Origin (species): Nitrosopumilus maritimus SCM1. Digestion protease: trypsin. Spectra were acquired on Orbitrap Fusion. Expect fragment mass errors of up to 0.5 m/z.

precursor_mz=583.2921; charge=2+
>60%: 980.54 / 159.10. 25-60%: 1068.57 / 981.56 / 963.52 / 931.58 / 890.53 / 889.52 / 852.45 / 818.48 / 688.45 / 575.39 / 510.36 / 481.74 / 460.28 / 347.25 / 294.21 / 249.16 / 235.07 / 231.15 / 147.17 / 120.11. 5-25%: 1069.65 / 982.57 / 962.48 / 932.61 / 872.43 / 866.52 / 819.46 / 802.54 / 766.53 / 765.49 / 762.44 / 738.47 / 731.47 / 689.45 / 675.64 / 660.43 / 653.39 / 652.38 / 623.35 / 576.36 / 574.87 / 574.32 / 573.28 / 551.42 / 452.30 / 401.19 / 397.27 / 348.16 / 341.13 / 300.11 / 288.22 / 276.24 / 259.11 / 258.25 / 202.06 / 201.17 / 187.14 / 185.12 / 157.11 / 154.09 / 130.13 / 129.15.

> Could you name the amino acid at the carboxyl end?
K = lysine.

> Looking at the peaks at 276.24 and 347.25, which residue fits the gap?
Measured gap 71.01 versus residue mass 71.04: a match to alanine (A).

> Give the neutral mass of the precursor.
Computed: 1164.570 Da. Method: (m/z − 1.00728) × 2.

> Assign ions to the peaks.
147.17 y(1); 276.24 y(2); 347.25 y(3); 460.28 y(4); 575.39 y(5); 288.22 y(5) 2+; 688.45 y(6); 802.54 y(7); 889.52 y(8); 129.15 y(1)-H2O; 130.13 y(1)-NH3; 259.11 b(2)-H2O; 573.28 b(5)-H2O; 872.43 b(8)-H2O; 249.16 a(2); 120.11 immonium F; 576.36 y(5) iso1; 689.45 y(6) iso1

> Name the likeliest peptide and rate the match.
{"EFSNLDIAEK": 0.99}

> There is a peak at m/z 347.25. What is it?
It is y(3) at m/z 347.25: the last 3 residues (AEK), charge 1+.

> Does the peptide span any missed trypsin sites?
None were missed.